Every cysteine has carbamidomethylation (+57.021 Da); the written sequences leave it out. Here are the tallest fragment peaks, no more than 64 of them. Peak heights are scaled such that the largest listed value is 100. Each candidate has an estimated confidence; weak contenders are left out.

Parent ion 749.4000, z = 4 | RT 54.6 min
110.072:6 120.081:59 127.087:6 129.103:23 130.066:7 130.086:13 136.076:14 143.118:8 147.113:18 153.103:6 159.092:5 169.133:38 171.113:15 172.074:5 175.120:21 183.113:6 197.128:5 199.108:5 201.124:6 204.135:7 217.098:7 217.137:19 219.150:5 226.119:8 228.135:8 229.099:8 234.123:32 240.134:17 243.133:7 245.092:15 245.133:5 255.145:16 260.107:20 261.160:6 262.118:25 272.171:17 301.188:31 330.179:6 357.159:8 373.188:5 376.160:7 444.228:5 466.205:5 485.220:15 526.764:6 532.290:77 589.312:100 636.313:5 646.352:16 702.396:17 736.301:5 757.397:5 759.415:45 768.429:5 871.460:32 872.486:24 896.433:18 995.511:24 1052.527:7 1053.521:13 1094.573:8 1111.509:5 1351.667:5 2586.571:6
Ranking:
1. LASNFISPNITVHLQSEN[Deamidated]GVLGLGPYPR, 0.60
2. LASNFISPN[Deamidated]ITVHLQSENGVLGLGPYPR, 0.15
3. LASNFISPNITVHLQ[Deamidated]SENGVLGLGPYPR, 0.10
Measured neutral mass: 2993.571 Da
Labelled peaks (first sequence): 110.07 imm H; 120.08 imm F; 136.08 imm Y; 143.12 int LG-CO; 171.11 int LG; 175.12 y1; 183.11 int IS-H2O; 201.12 int IS; 228.14 int NI; 234.12 int NF-CO; 255.15 y2-NH3; 261.16 int FI; 262.12 int NF; 272.17 y2; 532.29 y4; 589.31 y5; 646.35 b6; 702.40 y6; 759.42 y7; 872.49 y8; 1053.52 b20-NH3(2+)

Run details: The sample is from Homo sapiens. The data were collected using HCD fragmentation.